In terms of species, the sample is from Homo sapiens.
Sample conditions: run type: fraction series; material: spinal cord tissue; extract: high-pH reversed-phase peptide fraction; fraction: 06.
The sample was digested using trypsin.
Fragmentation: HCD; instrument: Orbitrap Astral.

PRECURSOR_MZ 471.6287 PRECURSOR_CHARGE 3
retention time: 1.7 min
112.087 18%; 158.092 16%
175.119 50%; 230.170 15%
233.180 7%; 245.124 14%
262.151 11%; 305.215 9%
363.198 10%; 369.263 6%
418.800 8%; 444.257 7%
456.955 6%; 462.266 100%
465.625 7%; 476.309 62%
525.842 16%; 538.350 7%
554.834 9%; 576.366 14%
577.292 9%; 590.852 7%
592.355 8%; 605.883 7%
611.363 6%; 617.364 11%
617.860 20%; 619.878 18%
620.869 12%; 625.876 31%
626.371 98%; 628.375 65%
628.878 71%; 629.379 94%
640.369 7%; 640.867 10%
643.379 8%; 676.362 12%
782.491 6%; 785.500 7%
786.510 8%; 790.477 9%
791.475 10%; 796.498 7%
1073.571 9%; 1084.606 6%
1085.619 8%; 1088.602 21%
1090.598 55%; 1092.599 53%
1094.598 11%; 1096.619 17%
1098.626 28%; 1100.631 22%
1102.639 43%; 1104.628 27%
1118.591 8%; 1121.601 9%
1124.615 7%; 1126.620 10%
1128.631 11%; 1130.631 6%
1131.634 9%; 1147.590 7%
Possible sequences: {"[TMTpro]-K[TMTpro]VDVTSR": "99%"}
Formula: C49[13C]14H111N13[15N]4O18 | Calculated mass: 1411.8644 Da | Precursor error: -0.1 ppm | Bond coverage: 6 of 6 | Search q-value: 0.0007
Fragment annotation:
y4+ 462.266
b3++ 476.309
y1+ 175.119
b6++ 619.878
immonium R-NH3 112.087
b4++ 525.842
y1-NH3+ 158.092
y2-NH3+ 245.124
b5++ 576.366
y6+ 676.362
y2+ 262.151
y3+ 363.198
y5+ 577.292
cleaved tag 305.215
b2++ 418.800
parent-H2O+++ 465.625
y4-H2O+ 444.257
b1++ 369.263
b6-NH3++ 611.363